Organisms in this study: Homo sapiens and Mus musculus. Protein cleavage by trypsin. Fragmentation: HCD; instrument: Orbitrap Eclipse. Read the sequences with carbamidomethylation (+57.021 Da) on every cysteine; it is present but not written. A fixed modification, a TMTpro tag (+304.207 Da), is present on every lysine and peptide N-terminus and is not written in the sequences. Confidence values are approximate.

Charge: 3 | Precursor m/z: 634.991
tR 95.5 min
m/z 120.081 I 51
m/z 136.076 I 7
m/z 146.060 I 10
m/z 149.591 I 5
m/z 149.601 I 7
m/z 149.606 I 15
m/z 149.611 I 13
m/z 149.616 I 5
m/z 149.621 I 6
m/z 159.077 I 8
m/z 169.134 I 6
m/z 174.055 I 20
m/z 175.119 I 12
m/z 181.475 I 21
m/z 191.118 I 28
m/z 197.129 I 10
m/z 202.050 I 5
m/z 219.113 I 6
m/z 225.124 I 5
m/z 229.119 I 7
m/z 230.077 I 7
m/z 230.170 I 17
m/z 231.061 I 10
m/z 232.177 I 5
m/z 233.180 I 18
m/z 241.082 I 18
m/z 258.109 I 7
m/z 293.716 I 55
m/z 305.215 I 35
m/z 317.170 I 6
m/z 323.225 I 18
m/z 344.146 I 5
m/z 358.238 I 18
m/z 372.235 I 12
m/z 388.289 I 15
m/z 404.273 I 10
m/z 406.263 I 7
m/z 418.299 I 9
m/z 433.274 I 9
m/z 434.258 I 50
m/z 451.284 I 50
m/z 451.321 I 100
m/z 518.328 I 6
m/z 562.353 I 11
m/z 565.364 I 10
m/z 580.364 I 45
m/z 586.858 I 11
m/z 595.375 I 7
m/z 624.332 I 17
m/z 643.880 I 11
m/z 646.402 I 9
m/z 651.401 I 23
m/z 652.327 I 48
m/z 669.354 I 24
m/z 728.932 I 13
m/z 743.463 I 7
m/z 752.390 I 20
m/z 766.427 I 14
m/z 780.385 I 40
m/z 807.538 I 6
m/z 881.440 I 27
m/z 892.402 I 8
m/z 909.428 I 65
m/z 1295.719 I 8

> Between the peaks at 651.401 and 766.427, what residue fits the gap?
They sit 115.026 apart, and that matches aspartate (D) (residue mass 115.027).

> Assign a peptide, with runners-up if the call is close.
EW(diox)QELDDAEK (90%)

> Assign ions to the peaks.
  229.119 int LD
  231.061 int DD
  258.109 int QE
  305.215 tag ion
  344.146 int LDD
  406.263 a1
  434.258 b1
  451.321 y1
  562.353 y2-H2O
  580.364 y2
  624.332 a2
  651.401 y3
  652.327 b2
  752.390 a3
  766.427 y4
  780.385 b3
  881.440 a4
  892.402 b4-NH3
  909.428 b4

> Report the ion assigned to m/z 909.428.
It is b4 at m/z 909.428: the first 4 residues (EWQE), charge 1+.

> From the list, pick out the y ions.
y1, y2, y3 and y4.

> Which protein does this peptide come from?
26S proteasome non-ATPase regulatory subunit 2 (PSMD2, Q13200, Homo sapiens), residues 169 to 178; the same sequence is also encoded elsewhere (other genes: 1).

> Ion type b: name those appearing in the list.
b1, b2, b3 and b4.